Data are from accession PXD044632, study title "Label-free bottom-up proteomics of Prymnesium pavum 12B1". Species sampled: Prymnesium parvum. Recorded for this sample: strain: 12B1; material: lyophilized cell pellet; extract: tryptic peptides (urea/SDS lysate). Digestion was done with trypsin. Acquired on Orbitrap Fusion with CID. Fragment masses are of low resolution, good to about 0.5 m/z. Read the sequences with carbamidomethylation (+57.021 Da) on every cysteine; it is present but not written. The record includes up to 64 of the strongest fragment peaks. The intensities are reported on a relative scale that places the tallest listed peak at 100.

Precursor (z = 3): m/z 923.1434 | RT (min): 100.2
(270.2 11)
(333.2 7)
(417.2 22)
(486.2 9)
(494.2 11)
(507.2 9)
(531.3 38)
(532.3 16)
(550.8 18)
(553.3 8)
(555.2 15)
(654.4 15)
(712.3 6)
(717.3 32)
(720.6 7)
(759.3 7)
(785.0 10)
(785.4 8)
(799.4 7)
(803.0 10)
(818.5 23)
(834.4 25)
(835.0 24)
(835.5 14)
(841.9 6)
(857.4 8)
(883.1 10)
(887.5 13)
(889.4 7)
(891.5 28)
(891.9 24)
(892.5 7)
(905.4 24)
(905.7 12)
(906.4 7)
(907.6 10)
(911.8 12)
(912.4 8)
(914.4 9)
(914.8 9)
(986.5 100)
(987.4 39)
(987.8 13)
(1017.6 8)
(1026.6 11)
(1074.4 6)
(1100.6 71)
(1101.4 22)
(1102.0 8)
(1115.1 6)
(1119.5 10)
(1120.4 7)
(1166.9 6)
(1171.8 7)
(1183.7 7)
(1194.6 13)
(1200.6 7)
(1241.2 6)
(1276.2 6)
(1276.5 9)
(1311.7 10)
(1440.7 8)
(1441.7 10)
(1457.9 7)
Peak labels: 531.3 y6, 717.3 y7 +W, 818.5 y8 +T, 889.4 y9 +A, 986.5 y10 +P, 1100.6 y11 +N, 550.8 y11++, 654.4 b6, 1440.7 b13, 834.4 b16++ +AGV, 891.5 b17++ +N, 1119.5 b21++, 907.6 b9-H2O, 1311.7 b12 or b26++, 532.3 y6 M+1, 987.4 y10 M+1, 1101.4 y11 M+1
Likeliest peptide: ELAIINGTLKEEEAGVNPATWGNAAAK
Certainty: 0.90
Close rivals: -
Molecular formula: C121H195N33O41 | Calculated monoisotopic mass: 2766.4188 Da | Matched intensity: 50% | Cleavages seen: 8 of 26 | Source protein: Branchpoint-bridging protein (AB1Y20_014541, A0AB34IDP9) | Position in protein: 295-321 | Stretches of unproven order: E1-N6, G7-E13, A14-V16, G22-K27